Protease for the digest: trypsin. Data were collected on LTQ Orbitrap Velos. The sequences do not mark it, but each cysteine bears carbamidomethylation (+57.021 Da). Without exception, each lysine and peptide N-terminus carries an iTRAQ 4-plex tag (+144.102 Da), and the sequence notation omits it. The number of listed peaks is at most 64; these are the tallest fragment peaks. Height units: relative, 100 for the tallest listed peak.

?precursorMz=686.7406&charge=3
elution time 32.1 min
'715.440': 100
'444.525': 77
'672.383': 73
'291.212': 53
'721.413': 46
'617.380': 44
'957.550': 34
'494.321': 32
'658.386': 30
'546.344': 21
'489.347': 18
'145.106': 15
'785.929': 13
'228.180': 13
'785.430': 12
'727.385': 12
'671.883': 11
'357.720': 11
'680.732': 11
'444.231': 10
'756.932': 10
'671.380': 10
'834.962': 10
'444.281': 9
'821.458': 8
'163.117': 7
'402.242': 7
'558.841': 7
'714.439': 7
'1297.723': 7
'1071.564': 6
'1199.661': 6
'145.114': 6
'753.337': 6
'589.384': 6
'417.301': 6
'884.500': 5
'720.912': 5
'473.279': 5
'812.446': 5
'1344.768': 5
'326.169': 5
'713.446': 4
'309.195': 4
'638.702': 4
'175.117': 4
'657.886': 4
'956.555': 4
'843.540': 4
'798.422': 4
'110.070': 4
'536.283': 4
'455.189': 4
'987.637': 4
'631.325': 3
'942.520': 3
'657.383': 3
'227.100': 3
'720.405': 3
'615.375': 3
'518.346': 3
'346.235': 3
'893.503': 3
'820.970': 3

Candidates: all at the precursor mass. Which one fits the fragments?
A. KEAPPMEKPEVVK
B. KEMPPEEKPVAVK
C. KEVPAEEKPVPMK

Candidate A: KEAPPMEKPEVVK. The b and y ions that match come to 24 for A, 7 for B and 11 for C.

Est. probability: 0.99
Labelled peaks:
internal PE	227.100
y1	291.212
b3(2+)	309.195
internal PEV	326.169
b4(2+)	357.720
internal EK	402.242
b1	417.301
internal PPME	455.189
y3	489.347
y6(2+)	494.321
a2	518.346
b7(2+)	536.283
b2	546.344
y7(2+)	558.841
a3	589.384
b3	617.380
b8(2+)	672.383
p-H2O(3+)	680.732
b4	714.439
y5	715.440
b9(2+)	720.912
y10(2+)	721.413
internal PPMEK	727.385
y11(2+)	756.932
b10(2+)	785.430
b10(2+) 13C	785.929
y12-H2O(2+)	812.446
y12(2+)	821.458
b11(2+)	834.962
b12(2+)	884.500
b6	942.520
y6	987.637
b7	1071.564
y9	1344.768